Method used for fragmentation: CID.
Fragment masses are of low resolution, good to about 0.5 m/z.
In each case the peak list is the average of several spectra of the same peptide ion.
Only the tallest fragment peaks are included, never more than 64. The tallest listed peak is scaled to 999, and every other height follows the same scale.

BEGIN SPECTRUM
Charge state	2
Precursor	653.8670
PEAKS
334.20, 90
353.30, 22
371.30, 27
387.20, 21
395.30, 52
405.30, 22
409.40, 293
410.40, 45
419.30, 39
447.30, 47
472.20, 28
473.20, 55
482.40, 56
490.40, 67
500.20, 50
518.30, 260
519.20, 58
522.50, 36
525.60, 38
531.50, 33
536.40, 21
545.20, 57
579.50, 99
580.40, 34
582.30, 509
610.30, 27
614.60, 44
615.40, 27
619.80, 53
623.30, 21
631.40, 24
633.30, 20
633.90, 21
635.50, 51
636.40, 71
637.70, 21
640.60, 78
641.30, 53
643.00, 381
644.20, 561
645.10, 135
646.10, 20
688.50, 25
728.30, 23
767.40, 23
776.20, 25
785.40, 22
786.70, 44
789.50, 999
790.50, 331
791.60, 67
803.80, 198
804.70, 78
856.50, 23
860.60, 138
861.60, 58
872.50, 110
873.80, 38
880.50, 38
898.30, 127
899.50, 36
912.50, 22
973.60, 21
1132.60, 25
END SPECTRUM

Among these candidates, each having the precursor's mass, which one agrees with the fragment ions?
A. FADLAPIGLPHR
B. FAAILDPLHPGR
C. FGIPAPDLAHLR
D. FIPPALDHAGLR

A.

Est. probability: 0.99
Fragment ions:
- 334.20: b3
- 395.30: y7^2+
- 409.40: y3
- 410.40: y3 13C
- 419.30: a4
- 447.30: b4
- 490.40: a5
- 518.30: b5
- 519.20: b5 13C
- 522.50: y4
- 579.50: y5
- 615.40: b6
- 767.40: b8-H2O
- 785.40: b8
- 789.50: y7
- 790.50: y7 13C
- 860.60: y8
- 861.60: y8 13C
- 880.50: b9-H2O
- 973.60: y9
- 1132.60: b11